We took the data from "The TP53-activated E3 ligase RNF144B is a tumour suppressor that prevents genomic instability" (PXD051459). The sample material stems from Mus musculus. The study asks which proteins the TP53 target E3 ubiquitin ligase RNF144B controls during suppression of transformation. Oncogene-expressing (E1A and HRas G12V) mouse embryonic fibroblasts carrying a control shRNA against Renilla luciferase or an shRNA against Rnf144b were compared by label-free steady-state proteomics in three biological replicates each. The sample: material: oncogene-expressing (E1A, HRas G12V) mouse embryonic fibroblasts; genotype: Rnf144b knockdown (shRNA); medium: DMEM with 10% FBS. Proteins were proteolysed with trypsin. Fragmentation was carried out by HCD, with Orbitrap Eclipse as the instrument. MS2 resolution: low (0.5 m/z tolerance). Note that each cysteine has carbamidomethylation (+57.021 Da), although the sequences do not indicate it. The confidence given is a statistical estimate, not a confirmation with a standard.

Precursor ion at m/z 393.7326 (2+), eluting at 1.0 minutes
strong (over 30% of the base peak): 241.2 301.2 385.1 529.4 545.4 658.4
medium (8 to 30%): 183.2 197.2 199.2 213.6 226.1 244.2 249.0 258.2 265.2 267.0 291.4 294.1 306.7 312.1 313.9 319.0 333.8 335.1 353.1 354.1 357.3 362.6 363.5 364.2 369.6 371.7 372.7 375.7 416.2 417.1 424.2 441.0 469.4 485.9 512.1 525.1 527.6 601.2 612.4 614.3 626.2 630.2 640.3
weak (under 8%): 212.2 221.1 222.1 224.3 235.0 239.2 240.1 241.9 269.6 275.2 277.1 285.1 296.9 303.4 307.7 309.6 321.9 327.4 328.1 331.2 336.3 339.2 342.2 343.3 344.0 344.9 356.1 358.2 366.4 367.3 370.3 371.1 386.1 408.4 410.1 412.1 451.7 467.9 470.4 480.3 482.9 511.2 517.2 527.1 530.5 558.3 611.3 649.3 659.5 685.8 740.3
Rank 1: TRPLGSR (prob. 60%) / anything else (prob. 40%)
What each peak is: 240.1 b_2-18 | 241.2 b_2-17 | 258.2 b_2 | 301.2 y_3-18 | 319.0 y_3 | 385.1 prec-18^2 | 529.4 y_5 | 530.5 y_5 isotope | 612.4 b_6